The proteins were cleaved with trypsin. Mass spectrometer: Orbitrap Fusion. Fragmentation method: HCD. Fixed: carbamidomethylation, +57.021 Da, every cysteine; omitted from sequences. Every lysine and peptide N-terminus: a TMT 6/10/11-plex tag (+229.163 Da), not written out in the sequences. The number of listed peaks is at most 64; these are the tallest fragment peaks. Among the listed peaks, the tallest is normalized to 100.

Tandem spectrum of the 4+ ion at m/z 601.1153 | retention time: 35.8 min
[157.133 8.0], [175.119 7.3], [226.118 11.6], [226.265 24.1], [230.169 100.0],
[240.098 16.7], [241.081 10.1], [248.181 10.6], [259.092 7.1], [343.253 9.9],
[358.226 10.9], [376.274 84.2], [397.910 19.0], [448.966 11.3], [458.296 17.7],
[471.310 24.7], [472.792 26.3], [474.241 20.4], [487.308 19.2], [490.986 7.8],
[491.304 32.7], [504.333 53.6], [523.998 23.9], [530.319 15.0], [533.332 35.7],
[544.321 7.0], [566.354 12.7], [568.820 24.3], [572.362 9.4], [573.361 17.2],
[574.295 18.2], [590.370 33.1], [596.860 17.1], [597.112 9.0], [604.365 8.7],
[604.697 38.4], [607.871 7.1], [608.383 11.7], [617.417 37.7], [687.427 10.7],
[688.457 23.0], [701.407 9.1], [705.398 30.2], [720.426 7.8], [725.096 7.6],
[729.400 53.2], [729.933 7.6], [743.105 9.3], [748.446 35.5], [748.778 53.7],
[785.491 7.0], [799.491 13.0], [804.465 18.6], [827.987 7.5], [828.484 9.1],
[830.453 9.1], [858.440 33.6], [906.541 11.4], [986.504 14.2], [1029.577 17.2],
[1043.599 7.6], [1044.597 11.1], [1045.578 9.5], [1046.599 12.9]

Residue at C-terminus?
It is lysine (K).

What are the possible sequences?
LKEDKAPQVDVDK
Probability: 99%
Also possible: none in contention

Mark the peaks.
* 376.274 = y(1)
* 491.304 = y(2)
* 590.370 = y(3)
* 705.398 = y(4)
* 804.465 = y(5)
* 1029.577 = y(7)
* 343.253 = b(1)
* 472.792 = b(4) 2+
* 458.296 = b(6) 3+
* 799.491 = b(8) 2+
* 533.332 = b(8) 3+
* 566.354 = b(9) 3+
* 906.541 = b(10) 2+
* 604.697 = b(10) 3+
* 572.362 = y(3)-H2O
* 720.426 = y(9)-H2O 2+
* 596.860 = parent-NH3 4+
* 230.169 = whole tag
* 597.112 = parent-NH3 4+ M+1

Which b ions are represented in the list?
b1, b4, b6, b8, b9 and b10.

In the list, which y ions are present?
y1, y2, y3, y4, y5 and y7.

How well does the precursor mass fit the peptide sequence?
Calculation gives m/z 601.1173, hence an error of -3.3 ppm.

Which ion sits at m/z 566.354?
Ion: b(9) 3+. m/z: 566.354. Corresponds to the first 9 residues (LKEDKAPQV), charge 3+.